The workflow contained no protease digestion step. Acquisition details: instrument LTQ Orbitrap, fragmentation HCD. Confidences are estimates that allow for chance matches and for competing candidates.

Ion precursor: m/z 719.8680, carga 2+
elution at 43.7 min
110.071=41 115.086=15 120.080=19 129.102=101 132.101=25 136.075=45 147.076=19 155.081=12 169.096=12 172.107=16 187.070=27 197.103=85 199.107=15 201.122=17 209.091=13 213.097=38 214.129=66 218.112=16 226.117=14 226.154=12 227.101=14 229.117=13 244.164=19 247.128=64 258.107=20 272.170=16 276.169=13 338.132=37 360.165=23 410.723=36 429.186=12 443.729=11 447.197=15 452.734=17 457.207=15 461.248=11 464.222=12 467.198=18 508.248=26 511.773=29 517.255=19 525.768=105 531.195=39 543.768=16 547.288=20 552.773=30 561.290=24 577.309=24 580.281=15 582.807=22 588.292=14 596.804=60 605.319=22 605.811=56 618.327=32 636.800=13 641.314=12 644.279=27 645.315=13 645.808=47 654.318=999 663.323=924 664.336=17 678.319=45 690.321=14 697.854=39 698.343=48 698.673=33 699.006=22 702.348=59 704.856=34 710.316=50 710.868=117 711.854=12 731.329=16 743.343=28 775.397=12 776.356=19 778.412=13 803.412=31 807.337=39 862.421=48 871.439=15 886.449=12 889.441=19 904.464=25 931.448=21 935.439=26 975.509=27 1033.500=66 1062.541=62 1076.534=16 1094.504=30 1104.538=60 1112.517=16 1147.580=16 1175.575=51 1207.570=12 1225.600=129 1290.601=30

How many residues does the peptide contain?
13 residues.

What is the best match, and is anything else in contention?
GRYSISRTEAADL
Match probability: 99%

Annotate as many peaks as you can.
132.101 -> y1, 247.128 -> y2, 775.397 -> y7, 862.421 -> y8, 975.509 -> y9, 1062.541 -> y10, 1225.600 -> y11, 214.129 -> b2, 464.222 -> b4, 577.309 -> b5, 664.336 -> b6, 410.723 -> b7^2+, 461.248 -> b8^2+, 525.768 -> b9^2+, 561.290 -> b10^2+, 596.804 -> b11^2+, 654.318 -> b12^2+, 229.117 -> y2-H2O, 197.103 -> b2-NH3, 360.165 -> b3-NH3, 447.197 -> b4-NH3, 803.412 -> b7-NH3, 904.464 -> b8-NH3, 452.734 -> b8-NH3^2+, 1033.500 -> b9-NH3, 517.255 -> b9-NH3^2+, 1104.538 -> b10-NH3, 552.773 -> b10-NH3^2+, 1175.575 -> b11-NH3, 588.292 -> b11-NH3^2+, 1290.601 -> b12-NH3, 645.315 -> b12-H2O^2+, 645.808 -> b12-NH3^2+, 710.868 -> p-H2O^2+, 187.070 -> AD internal, 201.122 -> SI internal, 258.107 -> AAD internal, 136.075 -> imm. Y

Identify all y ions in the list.
y1, y2, y7, y8, y9, y10 and y11.

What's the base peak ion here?
Peak m/z 654.318 -> b12^2+: the first 12 residues (GRYSISRTEAAD), charge 2+.

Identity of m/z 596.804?
Peak m/z 596.804 -> b11^2+: the first 11 residues (GRYSISRTEAA), charge 2+.